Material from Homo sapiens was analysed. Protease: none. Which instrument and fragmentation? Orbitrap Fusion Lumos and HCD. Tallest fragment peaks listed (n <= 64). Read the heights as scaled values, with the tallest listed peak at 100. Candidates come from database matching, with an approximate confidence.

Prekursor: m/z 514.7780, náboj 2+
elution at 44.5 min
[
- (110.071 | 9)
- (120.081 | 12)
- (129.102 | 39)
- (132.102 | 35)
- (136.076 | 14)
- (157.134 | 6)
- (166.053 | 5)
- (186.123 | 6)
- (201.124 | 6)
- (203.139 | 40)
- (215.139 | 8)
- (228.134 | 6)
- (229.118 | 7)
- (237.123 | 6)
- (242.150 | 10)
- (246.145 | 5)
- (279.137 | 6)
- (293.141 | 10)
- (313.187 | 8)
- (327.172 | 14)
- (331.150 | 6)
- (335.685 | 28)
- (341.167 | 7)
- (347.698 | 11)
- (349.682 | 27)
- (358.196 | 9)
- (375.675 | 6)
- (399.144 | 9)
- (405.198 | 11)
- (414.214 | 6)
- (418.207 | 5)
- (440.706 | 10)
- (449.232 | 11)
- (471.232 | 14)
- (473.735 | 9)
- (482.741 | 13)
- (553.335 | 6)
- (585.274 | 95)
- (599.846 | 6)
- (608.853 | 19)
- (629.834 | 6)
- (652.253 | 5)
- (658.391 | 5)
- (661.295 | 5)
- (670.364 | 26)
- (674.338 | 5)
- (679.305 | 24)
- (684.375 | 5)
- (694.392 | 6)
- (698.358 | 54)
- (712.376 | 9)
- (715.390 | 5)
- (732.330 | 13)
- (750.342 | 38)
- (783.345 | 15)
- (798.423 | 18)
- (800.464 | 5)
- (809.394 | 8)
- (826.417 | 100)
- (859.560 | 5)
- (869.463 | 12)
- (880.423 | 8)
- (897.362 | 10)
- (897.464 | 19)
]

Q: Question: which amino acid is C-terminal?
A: L/I = leucine or isoleucine.

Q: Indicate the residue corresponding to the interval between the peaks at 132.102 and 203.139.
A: Gap: 71.037 | Match: alanine (A) | Residue mass: 71.037

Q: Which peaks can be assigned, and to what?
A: b7+ = 826.417, b5+ = 585.274, b6+ = 698.358, y2+ = 203.139, y1+ = 132.102, b6++ = 349.682, a6+ = 670.364, a7+ = 798.423, b4+ = 471.232, b7-NH3++ = 405.198, b8++ = 449.232, b5++ = 293.141, int. LQ = 242.150, y3-H2O+ = 313.187, b7-NH3+ = 809.394, b8-NH3+ = 880.423, b6-NH3++ = 341.167, int. NL = 228.134

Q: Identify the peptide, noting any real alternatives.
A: NREANLQAL, probability 0.99

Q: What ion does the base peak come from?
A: Peak m/z 826.417 -> b7+: the first 7 residues (NREANLQ), charge 1+.

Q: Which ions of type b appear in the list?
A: b4, b5, b6, b7 and b8.

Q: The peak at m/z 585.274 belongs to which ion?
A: The m/z 585.274 peak is b5+, meaning the first 5 residues (NREAN), charge 1+.

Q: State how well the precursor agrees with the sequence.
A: Calculated m/z: 514.7778; error: +0.4 ppm.